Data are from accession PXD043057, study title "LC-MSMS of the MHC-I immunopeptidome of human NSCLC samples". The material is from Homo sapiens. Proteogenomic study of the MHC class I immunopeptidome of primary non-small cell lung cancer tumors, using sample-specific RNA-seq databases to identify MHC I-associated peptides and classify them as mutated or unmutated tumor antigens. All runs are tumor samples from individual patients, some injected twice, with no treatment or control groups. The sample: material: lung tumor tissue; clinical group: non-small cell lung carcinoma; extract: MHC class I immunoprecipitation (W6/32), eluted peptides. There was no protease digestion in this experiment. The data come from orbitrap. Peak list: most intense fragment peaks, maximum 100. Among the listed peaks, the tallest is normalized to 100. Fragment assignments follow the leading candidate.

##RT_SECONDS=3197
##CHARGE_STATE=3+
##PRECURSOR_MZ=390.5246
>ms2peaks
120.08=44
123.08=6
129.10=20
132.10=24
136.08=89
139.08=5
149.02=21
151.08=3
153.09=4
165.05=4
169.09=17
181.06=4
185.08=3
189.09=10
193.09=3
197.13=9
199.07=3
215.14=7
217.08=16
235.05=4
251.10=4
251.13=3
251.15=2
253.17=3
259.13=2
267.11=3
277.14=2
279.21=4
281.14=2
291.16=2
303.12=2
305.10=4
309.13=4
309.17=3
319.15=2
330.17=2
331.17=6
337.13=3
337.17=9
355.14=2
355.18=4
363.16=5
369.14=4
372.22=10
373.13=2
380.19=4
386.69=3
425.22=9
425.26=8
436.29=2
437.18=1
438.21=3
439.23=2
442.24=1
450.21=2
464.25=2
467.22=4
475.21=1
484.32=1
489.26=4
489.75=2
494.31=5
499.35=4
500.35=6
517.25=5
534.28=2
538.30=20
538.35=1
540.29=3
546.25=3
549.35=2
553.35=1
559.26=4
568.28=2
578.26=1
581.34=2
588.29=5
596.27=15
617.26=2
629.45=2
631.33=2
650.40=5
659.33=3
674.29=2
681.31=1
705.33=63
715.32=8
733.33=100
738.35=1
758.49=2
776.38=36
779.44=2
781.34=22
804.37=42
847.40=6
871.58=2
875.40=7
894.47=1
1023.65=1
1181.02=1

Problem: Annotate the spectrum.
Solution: y_1 = 132.10, b_2 = 217.08, b_3 = 330.17, b_4 = 467.22, b_5 = 596.27, b_6 = 733.33, b_7 = 804.37, b_8 = 875.40, b_8^2+ = 438.21, b_2-H2O = 199.07, b_5-H2O = 578.26, b_6-H2O = 715.32, a_2 = 189.09, a_4 = 439.23, a_6 = 705.33, a_7 = 776.38, a_8 = 847.40, int(ELH) = 380.19, int(HEHA) = 475.21, int(LHEH) = 517.25, imm(Y) = 136.08

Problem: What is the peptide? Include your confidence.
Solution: SELHEHAAYL - 0.99

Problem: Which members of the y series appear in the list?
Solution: y1.

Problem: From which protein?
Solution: Cohesin subunit SA-1 (STAG1, Q8WVM7), residues 475 to 484 (shared; other genes: 1).

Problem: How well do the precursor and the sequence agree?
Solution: The theoretical value, m/z 390.5244, yields a relative error of +0.6 ppm.